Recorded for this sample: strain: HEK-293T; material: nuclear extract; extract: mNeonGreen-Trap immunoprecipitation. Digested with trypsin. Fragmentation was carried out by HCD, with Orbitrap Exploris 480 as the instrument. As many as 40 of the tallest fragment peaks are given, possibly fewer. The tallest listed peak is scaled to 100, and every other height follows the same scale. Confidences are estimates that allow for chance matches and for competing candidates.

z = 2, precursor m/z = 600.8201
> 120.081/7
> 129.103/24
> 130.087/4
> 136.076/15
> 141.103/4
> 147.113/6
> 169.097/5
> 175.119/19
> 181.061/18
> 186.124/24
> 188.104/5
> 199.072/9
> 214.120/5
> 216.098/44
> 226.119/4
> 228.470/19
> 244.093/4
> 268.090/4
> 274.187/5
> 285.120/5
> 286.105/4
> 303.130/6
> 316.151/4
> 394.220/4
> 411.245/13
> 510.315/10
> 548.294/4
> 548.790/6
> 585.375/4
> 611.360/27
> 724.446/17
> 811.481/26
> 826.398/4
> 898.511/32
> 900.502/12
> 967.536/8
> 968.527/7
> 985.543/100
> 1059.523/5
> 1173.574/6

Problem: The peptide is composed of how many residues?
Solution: Length: 11 residues.

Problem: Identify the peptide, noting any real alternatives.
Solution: SQSSSLTVHVR, probability 0.99

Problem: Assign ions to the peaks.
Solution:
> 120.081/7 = ?
> 129.103/24 = ?
> 130.087/4 = ?
> 136.076/15 = ?
> 141.103/4 = ?
> 147.113/6 = ?
> 169.097/5 = ?
> 175.119/19 = y1
> 181.061/18 = ?
> 186.124/24 = ?
> 188.104/5 = a2
> 199.072/9 = b2-NH3
> 214.120/5 = ?
> 216.098/44 = b2
> 226.119/4 = ?
> 228.470/19 = ?
> 244.093/4 = ?
> 268.090/4 = ?
> 274.187/5 = y2
> 285.120/5 = b3-H2O
> 286.105/4 = b3-NH3
> 303.130/6 = b3
> 316.151/4 = ?
> 394.220/4 = y3-NH3
> 411.245/13 = y3
> 510.315/10 = y4
> 548.294/4 = y10-H2O++
> 548.790/6 = y10-NH3++
> 585.375/4 = ?
> 611.360/27 = y5
> 724.446/17 = y6
> 811.481/26 = y7
> 826.398/4 = ?
> 898.511/32 = y8
> 900.502/12 = ?
> 967.536/8 = y9-H2O
> 968.527/7 = y9-NH3
> 985.543/100 = y9
> 1059.523/5 = ?
> 1173.574/6 = ?

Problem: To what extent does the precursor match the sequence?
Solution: m/z (calc) = 600.8202; error = -0.2 ppm.